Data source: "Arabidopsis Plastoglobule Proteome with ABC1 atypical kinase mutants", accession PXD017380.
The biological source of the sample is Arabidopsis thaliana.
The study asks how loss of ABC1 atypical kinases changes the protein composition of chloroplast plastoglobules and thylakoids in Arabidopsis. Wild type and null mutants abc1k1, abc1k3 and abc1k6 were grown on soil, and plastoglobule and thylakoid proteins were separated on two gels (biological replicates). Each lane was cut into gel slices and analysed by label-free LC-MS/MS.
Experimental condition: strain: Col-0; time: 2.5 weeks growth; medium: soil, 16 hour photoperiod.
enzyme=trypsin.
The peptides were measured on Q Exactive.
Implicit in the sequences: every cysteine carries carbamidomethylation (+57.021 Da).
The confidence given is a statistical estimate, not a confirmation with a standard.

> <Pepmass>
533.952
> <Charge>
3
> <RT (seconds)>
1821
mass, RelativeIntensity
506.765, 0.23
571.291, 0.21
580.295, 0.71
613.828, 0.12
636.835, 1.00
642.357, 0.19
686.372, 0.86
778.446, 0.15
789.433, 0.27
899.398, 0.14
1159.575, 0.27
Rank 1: DLVIES[Formyl]HDAAFKVK
ID confidence: 35%
Peak assignments: 636.835 is y11++; 686.372 is y12++; 580.295 is y10++; 1159.575 is y10; 506.765 is y9-H2O++; 571.291 is y10-H2O++; 778.446 is y7